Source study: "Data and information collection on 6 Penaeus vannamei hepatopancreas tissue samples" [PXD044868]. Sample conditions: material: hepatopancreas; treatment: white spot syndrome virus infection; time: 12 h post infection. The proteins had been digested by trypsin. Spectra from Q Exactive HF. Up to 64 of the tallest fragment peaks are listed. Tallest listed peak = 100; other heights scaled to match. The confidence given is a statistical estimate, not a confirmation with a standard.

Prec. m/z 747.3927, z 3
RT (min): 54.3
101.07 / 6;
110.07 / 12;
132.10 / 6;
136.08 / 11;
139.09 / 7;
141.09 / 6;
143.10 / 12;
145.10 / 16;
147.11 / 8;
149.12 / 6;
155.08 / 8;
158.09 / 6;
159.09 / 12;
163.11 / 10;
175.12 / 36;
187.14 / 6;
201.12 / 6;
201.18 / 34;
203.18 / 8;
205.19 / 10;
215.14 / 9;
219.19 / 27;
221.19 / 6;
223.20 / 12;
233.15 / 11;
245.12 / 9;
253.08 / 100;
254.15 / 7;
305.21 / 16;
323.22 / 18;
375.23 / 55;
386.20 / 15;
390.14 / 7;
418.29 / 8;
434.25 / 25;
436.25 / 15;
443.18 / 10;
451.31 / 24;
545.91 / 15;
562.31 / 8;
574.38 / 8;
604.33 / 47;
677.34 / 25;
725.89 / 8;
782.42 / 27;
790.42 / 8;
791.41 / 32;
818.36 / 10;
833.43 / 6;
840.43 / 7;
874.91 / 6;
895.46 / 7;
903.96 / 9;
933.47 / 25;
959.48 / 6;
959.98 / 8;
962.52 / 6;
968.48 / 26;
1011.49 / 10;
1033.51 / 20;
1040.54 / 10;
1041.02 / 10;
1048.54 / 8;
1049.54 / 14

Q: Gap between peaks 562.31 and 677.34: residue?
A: gap=115.03; residue=aspartate (D); residue mass=115.03

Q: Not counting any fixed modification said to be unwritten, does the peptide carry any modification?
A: Yes, an iTRAQ 8-plex tag on the N-terminus.

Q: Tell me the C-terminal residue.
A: R, arginine.

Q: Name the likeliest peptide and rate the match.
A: (+304.21)-EQDLQDLFRPFGDISR (99%)

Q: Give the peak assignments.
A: 101.07 immonium Q; 158.09 y1-NH3; 175.12 y1; 245.12 y2-NH3; 375.23 y3; 434.25 b1; 562.31 b2; 604.33 y10 2+; 677.34 b3; 725.89 y12 2+; 782.42 y13 2+; 790.42 b4; 791.41 y7; 895.46 y15-NH3 2+; 903.96 y15 2+; 933.47 b13 2+; 1033.51 b6

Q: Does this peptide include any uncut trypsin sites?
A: None.

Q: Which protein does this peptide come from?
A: Eukaryotic translation initiation factor 3 subunit G (C7M84_022326, A0A3R7QN85), residues 223 to 238.

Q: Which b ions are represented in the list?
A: b1, b2, b3, b4, b6 and b13.

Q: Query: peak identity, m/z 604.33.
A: That's y10 2+ at m/z 604.33, in other words the last 10 residues (LFRPFGDISR), charge 2+.